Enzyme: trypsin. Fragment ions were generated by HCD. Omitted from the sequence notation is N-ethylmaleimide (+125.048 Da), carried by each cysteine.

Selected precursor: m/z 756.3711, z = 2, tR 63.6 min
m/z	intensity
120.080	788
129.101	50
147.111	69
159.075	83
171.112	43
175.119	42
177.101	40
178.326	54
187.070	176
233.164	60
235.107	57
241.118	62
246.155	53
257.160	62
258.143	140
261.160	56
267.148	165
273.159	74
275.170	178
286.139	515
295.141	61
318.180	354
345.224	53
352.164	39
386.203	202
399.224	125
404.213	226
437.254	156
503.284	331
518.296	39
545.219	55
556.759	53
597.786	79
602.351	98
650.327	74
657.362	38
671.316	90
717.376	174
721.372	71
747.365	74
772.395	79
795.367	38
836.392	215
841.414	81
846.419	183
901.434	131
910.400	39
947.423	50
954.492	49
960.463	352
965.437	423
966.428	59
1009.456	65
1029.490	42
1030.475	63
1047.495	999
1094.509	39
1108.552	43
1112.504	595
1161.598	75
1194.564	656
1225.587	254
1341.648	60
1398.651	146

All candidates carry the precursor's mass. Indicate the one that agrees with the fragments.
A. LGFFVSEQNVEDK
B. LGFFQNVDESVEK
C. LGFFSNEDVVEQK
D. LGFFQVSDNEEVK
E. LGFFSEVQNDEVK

LGFFSNEDVVEQK, labeled C.

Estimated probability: 0.99
Fragment ions: {"147.111": "y(1) +K", "275.170": "y(2) +Q", "404.213": "y(3) +E", "503.284": "y(4) +V", "602.351": "y(5) +V", "717.376": "y(6) +D", "846.419": "y(7) +E", "960.463": "y(8) +N", "1047.495": "y(9) +S", "1194.564": "y(10) +F", "597.786": "y(10)++", "1341.648": "y(11) +F", "671.316": "y(11)++", "1398.651": "y(12) +G", "171.112": "b(2) +LG", "318.180": "b(3) +F", "795.367": "b(7)", "910.400": "b(8) +D", "1009.456": "b(9) +V", "129.101": "y(1)-H2O", "257.160": "y(2)-H2O", "258.143": "y(2)-NH3", "386.203": "y(3)-H2O", "1029.490": "y(9)-H2O", "1030.475": "y(9)-NH3", "747.365": "precursor-H2O++", "235.107": "internal-FS", "267.148": "internal-FF-CO", "295.141": "internal-FF", "352.164": "internal-GFF", "120.080": "imm. F"}